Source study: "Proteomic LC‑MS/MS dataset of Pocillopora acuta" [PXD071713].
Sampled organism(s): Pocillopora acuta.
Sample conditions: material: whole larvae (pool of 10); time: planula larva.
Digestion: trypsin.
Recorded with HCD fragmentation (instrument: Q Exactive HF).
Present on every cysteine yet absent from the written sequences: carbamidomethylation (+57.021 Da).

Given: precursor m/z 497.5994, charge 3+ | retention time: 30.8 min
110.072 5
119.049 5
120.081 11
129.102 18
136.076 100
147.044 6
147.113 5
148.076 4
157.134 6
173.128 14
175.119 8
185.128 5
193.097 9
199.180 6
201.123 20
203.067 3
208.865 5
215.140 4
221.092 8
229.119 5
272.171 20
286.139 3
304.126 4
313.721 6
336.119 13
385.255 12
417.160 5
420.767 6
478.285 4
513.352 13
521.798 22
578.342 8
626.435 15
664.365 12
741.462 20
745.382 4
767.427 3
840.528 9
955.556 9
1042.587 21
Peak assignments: y1 +R at 175.119 | y2 +P at 272.171 | y3 +I at 385.255 | y4 +K at 513.352 | y5 +L at 626.435 | y5^2 at 313.721 | y6 +D at 741.462 | y7 +V at 840.528 | y7^2 at 420.767 | y8 +D at 955.556 | y8^2 at 478.285 | y9 +S at 1042.587 | y9^2 at 521.798 | y10^2 +I at 578.342 | y12^2 +GD at 664.365 | b2 +YG at 221.092 | b3 +D at 336.119 | a2 at 193.097 | int(IS-CO) at 173.128 | int(IS) at 201.123 | int(SD) at 203.067 | int(DI) at 229.119 | int(GDI) at 286.139 | int(SDVD) at 417.160 | immonium Y at 136.076
Rank 1: YGDISDVDLKIPR
Certainty: 99%
Modified residues: none
Monoisotopic mass: 1489.7777 Da
Precursor mass error: -0.9 ppm
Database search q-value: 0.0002
Measured neutral mass: 1489.776 Da
Order not fixed by the main ion series: none